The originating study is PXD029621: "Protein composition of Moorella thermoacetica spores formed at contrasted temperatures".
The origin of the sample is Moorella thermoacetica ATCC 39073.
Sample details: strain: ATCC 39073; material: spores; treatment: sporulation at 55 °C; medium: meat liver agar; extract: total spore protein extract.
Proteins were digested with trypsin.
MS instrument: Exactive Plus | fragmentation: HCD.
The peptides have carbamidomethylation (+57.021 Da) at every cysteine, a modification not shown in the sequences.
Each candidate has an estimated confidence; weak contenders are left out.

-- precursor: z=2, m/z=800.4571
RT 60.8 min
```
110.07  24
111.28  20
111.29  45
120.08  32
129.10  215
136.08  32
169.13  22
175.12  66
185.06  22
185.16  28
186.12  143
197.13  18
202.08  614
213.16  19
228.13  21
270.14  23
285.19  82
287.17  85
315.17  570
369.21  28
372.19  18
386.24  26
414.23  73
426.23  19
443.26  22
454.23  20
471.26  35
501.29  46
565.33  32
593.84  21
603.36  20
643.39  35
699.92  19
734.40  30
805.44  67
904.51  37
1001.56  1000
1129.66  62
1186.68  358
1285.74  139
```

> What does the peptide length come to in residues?
Length: 15 residues.

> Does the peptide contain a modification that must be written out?
No, none to report.

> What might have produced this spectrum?
SNIVGKPVAMMLLAR [0.99]

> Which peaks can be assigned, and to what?
int PV-CO = 169.13, y1 = 175.12, b2-NH3 = 185.06, int IV-CO = 185.16, int GK = 186.12, int PV = 197.13, b2 = 202.08, int IV = 213.16, int NI = 228.13, int VGK = 285.19, a3 = 287.17, b3 = 315.17, a4 = 386.24, b4 = 414.23, a5 = 443.26, b5-NH3 = 454.23, b5 = 471.26, y9++ = 501.29, y10++ = 565.33, y11++ = 593.84, y5 = 603.36, y13++ = 699.92, y6 = 734.40, y7 = 805.44, y8 = 904.51, y9 = 1001.56, y10 = 1129.66, y11 = 1186.68, y12 = 1285.74

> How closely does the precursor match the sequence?
The calculated m/z comes out at 800.4573, for an error of -0.2 ppm.

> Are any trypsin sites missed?
The peptide contains none.

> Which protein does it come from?
Bifunctional protein FolD (folD, Q2RIB4), residues 167 to 181.